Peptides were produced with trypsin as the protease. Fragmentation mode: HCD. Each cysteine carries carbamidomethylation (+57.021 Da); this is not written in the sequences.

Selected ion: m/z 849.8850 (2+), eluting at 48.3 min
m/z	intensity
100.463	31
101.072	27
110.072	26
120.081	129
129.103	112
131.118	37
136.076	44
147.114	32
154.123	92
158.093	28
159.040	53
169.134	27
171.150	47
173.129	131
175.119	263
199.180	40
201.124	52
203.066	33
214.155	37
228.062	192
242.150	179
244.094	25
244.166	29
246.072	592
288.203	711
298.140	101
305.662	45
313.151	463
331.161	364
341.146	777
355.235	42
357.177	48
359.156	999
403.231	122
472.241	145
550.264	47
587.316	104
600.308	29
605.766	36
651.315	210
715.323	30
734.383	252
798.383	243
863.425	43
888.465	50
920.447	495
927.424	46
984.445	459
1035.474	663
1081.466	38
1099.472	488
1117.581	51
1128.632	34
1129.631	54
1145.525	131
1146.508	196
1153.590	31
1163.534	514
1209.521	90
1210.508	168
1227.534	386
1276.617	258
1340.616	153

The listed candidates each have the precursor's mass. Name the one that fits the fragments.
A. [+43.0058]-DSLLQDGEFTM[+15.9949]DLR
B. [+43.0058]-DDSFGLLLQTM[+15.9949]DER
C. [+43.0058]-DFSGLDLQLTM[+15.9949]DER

A ([+43.0058]-DSLLQDGEFTM[+15.9949]DLR). b and y ion matches: 16 for A, 2 for B and 2 for C.

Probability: 0.85
Fragment annotation: y1 = 175.119, y2 = 288.203, y3 = 403.231, y4 = 550.264, y5 = 651.315, y6 = 798.383, y7 = 927.424, y8 = 984.445, y9 = 1099.472, y10 = 1227.534, y11 = 1340.616, b1 = 159.040, b2 = 246.072, b3 = 359.156, b4 = 472.241, b6 = 715.323, y1-NH3 = 158.093, y5-CH4SO = 587.316, y6-CH4SO = 734.383, y7-CH4SO = 863.425, y8-CH4SO = 920.447, y9-CH4SO = 1035.474, y9-H2O = 1081.466, y10-CH4SO = 1163.534, y10-H2O = 1209.521, y10-NH3 = 1210.508, y11-CH4SO = 1276.617, b2-H2O = 228.062, b3-H2O = 341.146, a3 = 331.161, int SL-CO = 173.129, int SL = 201.124, int LQ-CO = 214.155, int LQ = 242.150, int QD = 244.094, int LLQ = 355.235, int LQD = 357.177, immonium Q = 101.072, immonium F = 120.081